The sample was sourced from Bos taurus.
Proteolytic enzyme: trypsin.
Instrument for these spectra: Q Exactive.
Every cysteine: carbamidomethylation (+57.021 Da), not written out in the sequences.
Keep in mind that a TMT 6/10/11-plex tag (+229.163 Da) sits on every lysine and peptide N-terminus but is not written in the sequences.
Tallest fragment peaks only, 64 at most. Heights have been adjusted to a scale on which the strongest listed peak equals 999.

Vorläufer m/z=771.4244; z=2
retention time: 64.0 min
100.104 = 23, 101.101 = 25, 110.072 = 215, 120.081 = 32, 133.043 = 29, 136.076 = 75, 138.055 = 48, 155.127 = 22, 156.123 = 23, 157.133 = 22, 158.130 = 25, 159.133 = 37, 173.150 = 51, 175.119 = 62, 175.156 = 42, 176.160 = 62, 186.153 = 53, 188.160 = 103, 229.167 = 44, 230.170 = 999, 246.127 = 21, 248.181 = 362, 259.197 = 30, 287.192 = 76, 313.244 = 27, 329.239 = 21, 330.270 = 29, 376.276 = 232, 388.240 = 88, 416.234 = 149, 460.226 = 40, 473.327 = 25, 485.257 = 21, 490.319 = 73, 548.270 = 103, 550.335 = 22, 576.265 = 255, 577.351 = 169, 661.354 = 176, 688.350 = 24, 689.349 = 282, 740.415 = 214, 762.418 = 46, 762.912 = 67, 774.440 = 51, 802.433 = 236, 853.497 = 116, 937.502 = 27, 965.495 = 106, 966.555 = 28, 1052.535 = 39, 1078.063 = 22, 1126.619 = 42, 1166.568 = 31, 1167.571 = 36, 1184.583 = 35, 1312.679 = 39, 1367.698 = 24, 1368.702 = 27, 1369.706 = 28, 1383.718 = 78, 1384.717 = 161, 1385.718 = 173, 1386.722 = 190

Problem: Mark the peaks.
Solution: 376.276: y1, 490.319: y2, 577.351: y3, 740.415: y4, 853.497: y5, 1126.619: y7, 287.192: b1, 416.234: b2, 576.265: b3, 689.349: b4, 802.433: b5, 965.495: b6, 1052.535: b7, 1166.568: b8, 259.197: a1, 388.240: a2, 548.270: a3, 661.354: a4, 774.440: a5, 937.502: a6, 762.418: precursor-H2O++, 762.912: precursor-NH3++, 133.043: imm C(cam), 136.076: imm Y, 230.170: tag ion, 1167.571: b8 13C

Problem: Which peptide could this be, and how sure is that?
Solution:
* GECIIYSNK, probability 99%

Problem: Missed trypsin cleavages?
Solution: Count: 0.